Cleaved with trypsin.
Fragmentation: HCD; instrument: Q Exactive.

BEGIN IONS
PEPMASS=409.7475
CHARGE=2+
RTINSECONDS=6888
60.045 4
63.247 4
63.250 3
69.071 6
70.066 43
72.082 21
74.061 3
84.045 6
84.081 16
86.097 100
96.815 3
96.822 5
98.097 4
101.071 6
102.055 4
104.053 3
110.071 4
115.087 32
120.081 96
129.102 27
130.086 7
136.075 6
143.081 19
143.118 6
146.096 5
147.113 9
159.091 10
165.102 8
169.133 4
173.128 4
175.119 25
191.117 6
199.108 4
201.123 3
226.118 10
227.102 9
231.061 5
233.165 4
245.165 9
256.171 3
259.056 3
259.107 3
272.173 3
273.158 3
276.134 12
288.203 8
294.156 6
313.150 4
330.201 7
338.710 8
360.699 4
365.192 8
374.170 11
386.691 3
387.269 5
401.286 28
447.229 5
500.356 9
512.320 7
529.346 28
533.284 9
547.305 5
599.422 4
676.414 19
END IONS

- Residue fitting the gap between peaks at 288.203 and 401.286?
  Difference 113.083, in line with leucine or isoleucine (L/I) (residue mass 113.084).

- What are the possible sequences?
  AAFQLIR
Conf.: fairly confident, 95%

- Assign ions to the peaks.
  - L/I immonium, 86.097
- F immonium, 120.081
- a2, 115.087
- y3, 401.286
- y4, 529.346
- y1, 175.119
- b2, 143.081
- y5, 676.414
- FQ internal, 276.134
- y2, 288.203
- y5^2, 338.710
- y5-NH3^2, 330.201
- y4-NH3, 512.320
- Q immonium, 101.071
- Q-NH3 immonium, 84.045

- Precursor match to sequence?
  The m/z should be 409.7478 in theory, so the error is -0.7 ppm.